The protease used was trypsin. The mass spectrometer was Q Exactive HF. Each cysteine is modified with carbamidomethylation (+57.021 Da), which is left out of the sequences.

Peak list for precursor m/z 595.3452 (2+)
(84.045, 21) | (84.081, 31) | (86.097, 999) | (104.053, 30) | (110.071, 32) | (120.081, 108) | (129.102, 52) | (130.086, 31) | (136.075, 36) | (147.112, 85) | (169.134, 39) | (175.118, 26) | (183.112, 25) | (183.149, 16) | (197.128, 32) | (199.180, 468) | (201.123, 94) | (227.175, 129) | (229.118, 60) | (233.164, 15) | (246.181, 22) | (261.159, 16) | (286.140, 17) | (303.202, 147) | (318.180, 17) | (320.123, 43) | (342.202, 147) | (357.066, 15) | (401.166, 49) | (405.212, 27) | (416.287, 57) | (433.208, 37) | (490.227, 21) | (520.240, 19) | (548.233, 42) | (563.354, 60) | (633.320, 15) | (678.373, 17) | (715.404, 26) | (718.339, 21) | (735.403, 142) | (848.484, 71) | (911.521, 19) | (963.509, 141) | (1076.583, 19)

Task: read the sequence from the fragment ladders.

With a charge of 2+, the precursor at m/z 595.3452 amounts to 1188.676 Da as a neutral molecule.

y ladder as read from the C-terminus, with water plus a proton (19.018) as the base:
y1 147.112: +128.094 = K
y2 246.181: +99.069 = V
y3 303.202: +57.021 = G
y4 416.287: +113.085 = L/I
y5 563.354: +147.067 = F
y7 735.403: +172.049 = a gap that fits D + G (order open)
y8 848.484: +113.081 = L/I
y9 963.509: +115.025 = D
From the end of the y ladder to the whole peptide (MH+): 226.17 = perhaps L/I + L/I

Starting from a proton (1.007), the b series reads from the N-terminus:
b2 227.175: +226.168 = perhaps L/I + L/I
b3 342.202: +115.027 = D

Result: <gap 226.168>DL<gap 172.049>FLGVK, incomplete where a mass is shown. L is written for L/I.

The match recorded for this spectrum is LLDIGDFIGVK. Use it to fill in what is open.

226.168 Da is LL, whose residues add up to 226.168.
172.049 Da is GD, whose residues add up to 172.048.
Its calculated mass is 1188.675 Da, and the precursor gives 1188.676.

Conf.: confident
Explained peaks: 84.081: Imm-K-NH3, 86.097: Imm-L/I, 120.081: Imm-F, 129.102: y1-H2O, 130.086: y1-NH3, 147.112: y1, 199.180: a2, 201.123: internal LD-CO, 227.175: b2, 229.118: internal LD, 233.164: internal FI-CO, 246.181: y2, 261.159: internal FI, 286.140: internal DIG, 303.202: y3, 318.180: internal FIG, 320.123: internal GDF, 342.202: b3, 401.166: internal DIGD, 416.287: y4, 433.208: internal IGDF, 563.354: y5, 735.403: y7, 848.484: y8, 963.509: y9